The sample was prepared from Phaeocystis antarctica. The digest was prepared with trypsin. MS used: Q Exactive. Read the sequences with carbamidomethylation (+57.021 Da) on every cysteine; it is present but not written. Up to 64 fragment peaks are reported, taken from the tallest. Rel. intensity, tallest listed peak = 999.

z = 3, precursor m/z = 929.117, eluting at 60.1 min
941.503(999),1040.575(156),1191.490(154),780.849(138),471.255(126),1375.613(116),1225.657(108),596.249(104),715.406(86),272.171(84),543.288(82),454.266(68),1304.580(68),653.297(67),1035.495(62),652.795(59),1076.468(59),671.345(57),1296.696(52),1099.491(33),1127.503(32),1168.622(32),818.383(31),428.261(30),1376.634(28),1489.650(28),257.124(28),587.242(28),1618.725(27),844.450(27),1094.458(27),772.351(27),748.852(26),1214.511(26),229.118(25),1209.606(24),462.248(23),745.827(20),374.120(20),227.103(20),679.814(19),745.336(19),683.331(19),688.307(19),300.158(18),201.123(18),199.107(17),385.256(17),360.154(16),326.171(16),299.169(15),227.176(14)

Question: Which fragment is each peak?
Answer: 272.17 = y2; 385.26 = y3; 715.41 = y6; 844.45 = y7; 941.50 = y8; 471.26 = y8(2+); 1040.58 = y9; 1168.62 = y10; 1225.66 = y11; 1296.70 = y12; 428.26 = b4; 543.29 = b5; 671.35 = b6; 818.38 = b7; 1076.47 = b9; 1191.49 = b10; 596.25 = b10(2+); 1304.58 = b11; 652.80 = b11(2+); 1375.61 = b12; 688.31 = b12(2+); 1489.65 = b13; 745.34 = b13(2+); 780.85 = b14(2+); 299.17 = y5-17(2+); 462.25 = y8-18(2+); 587.24 = b10-18(2+); 199.11 = int(PE-28); 201.12 = int(ID-28); 227.10 = int(PE); 229.12 = int(ID); 257.12 = int(ANA); 300.16 = int(DLA); 326.17 = int(VPE); 374.12 = int(EED); 653.30 = b11(2+) M+1

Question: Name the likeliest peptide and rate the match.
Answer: RGTIDQM[+15.9949]EEDLANAGQVPETTQLPR (high, 99%)

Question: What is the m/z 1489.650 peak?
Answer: The peak at m/z 1489.650 is the ion b13, which here means the first 13 residues (RGTIDQMEEDLAN), charge 1+.